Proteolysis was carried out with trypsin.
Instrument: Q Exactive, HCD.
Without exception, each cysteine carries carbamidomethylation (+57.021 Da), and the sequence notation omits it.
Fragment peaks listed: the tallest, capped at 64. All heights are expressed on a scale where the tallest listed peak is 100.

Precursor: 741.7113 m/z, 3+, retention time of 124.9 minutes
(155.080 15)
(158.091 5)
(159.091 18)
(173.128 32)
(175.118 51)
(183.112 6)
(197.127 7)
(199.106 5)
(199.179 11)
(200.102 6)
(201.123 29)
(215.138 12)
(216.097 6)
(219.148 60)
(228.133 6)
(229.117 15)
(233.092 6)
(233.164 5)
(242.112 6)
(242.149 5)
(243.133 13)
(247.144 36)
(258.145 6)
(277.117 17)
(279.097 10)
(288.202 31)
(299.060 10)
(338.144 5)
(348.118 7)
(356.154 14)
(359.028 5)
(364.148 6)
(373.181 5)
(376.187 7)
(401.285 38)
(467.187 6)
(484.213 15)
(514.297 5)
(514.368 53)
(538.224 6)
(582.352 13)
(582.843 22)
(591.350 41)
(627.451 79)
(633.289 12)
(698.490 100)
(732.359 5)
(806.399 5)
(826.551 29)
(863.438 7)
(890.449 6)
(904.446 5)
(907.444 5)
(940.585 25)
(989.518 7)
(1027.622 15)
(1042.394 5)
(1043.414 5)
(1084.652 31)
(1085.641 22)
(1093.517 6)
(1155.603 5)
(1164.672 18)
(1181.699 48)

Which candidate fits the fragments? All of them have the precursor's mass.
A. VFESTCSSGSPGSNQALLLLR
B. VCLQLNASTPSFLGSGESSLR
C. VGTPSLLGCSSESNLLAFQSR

A, namely VFESTCSSGSPGSNQALLLLR. Matched b and y ions per candidate: 14 for A, 2 for B and 2 for C.

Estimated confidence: 0.90
Fragment annotation:
175.12,y1
288.20,y2
401.29,y3
514.37,y4
627.45,y5
698.49,y6
826.55,y7
940.59,y8
1027.62,y9
1084.65,y10
1181.70,y11
591.35,y11++
247.14,b2
376.19,b3
158.09,y1-NH3
1164.67,y11-NH3
582.35,y11-H2O++
582.84,y11-NH3++
219.15,a2
155.08,int(PG)
200.10,int(QA)
242.11,int(GSP)
277.12,int(FE)
356.15,int(PGSN)
364.15,int(FES)
484.21,int(PGSNQ)